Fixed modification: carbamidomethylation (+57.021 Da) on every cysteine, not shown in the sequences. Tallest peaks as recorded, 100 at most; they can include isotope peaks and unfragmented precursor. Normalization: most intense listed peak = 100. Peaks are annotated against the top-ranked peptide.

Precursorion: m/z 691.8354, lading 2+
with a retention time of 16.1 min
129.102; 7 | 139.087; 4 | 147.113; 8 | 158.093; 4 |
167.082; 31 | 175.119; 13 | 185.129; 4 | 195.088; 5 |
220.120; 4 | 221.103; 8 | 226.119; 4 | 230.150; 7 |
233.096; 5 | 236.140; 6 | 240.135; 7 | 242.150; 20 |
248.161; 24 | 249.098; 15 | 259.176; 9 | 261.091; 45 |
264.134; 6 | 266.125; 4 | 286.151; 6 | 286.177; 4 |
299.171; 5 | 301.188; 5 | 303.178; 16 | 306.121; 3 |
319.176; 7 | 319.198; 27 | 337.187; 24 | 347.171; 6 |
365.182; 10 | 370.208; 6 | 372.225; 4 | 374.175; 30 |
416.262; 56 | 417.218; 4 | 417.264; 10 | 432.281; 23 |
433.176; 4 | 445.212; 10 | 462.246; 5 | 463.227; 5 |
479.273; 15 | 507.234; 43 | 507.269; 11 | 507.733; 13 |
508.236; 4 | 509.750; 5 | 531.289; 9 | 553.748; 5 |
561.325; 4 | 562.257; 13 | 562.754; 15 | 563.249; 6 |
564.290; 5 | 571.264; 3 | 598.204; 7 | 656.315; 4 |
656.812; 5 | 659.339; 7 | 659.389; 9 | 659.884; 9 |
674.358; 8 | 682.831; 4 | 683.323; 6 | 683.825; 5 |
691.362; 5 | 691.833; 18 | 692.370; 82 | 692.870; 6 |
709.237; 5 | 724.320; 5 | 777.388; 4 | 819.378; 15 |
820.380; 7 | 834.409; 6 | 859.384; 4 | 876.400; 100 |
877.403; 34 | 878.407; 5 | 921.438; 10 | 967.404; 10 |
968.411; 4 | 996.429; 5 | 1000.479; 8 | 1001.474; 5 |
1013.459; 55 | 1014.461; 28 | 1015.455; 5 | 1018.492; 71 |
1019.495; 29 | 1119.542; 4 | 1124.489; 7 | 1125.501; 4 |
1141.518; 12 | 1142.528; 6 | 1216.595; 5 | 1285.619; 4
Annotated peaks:
158.093,y1-NH3
175.119,y1
195.088,internal HG
242.150,b3
266.125,internal QH
286.151,y3-NH3
299.171,internal GIQ
303.178,y3
370.208,b4
416.262,y4
417.264,y4 isotope
479.273,a5
507.234,y9 2+
507.269,b5
507.733,y9 2+ isotope
508.236,y9 2+ 2nd isotope
531.289,y5
562.257,y10-H2O 2+
562.754,y10-NH3 2+
564.290,b6
571.264,y10 2+
656.315,y12 2+
656.812,y12 2+ isotope
682.831,precursor-H2O 2+
683.323,precursor-NH3 2+
683.825,precursor-NH3 2+ isotope
691.833,precursor 2+
724.320,b7
819.378,y7
820.380,y7 isotope
876.400,y8
877.403,y8 isotope
878.407,y8 2nd isotope
967.404,b9
968.411,b9 isotope
996.429,y9-NH3
1013.459,y9
1014.461,y9 isotope
1124.489,y10-NH3
1125.501,y10-NH3 isotope
1141.518,y10
1142.528,y10 isotope
Peptide: AGIQHGCQDIGAR
Assignment confidence: 0.99
Modifications: only the fixed ones
Error: +3.0 ppm
Matched intensity: 48%
Bonds covered: 10 of 12
Protein: Inosine-5'-monophosphate dehydrogenase 1 (IMPDH1, P20839)
Stretches of unproven order: G2-I3, G11-A12

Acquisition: The specimen is from Homo sapiens. Sample details: clinical group: histologically normal; time: adult; material: CD4+ T cells; extract: basic reversed-phase peptide fractionation; method: basic reversed-phase fractionation, LTQ Orbitrap Elite; fraction: 24. The fragments were produced by HCD.